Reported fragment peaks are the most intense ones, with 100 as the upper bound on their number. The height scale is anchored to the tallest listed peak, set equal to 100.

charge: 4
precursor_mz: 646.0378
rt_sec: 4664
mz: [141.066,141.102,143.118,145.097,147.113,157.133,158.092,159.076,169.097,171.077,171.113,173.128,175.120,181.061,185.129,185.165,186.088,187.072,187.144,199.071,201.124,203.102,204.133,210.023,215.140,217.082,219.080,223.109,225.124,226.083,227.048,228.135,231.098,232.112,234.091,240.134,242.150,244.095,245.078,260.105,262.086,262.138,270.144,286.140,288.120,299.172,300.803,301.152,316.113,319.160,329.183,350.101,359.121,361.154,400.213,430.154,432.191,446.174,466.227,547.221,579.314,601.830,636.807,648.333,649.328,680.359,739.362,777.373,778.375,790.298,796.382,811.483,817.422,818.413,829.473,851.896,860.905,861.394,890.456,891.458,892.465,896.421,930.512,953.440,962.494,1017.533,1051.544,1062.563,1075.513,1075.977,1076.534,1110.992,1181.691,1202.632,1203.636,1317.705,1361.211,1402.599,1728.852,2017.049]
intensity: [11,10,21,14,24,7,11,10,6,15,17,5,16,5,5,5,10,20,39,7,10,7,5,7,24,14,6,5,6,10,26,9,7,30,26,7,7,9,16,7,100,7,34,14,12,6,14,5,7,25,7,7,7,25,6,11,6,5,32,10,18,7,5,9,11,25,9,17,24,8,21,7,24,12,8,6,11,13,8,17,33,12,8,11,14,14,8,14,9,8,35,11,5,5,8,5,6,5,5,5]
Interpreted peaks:
- 262.086: b2
- 466.227: y4
- 234.091: a2
- 361.154: b3
- 680.359: y6
- 319.160: y3
- 817.422: y7
- 147.113: y1
- 796.382: y13^2+
- 579.314: y5
- 286.140: int(VAD)
- 1017.533: y9
- 896.421: y15^2+
- 953.440: y16^2+
- 860.905: y14^2+
- 430.154: int(ADEN)
- 1110.992: y19^2+
- 547.221: b5
- 739.362: y12^2+
- 790.298: b7
- 1203.636: y10 isotope
- 930.512: y8
- 359.121: int(DEN)
- 601.830: y10^2+
- 316.113: int(ADE)
- 262.138: y2
- 432.191: b4
- 400.213: y7-H2O^2+
- 851.896: y14-H2O^2+
- 446.174: int(C[Carbamidomethyl]VAD)
- 1202.632: y10
- 301.152: y3-H2O
Proposed sequence: TC[Carbamidomethyl]VADENAENC[Carbamidomethyl]DK[Carbamidomethyl]SIHTLFGDK - strong
Elemental formula: C105H165N31O41S2
Calculated mass: 2580.1221 Da
Explained intensity: 39%
Bonds covered: 19 of 21
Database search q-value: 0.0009
Taxon: Rattus norvegicus
Observed mass: 2580.122 Da

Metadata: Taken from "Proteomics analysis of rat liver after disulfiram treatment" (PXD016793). The sample originates from Rattus norvegicus. Cleavage enzyme: trypsin. Measured on Q Exactive (HCD).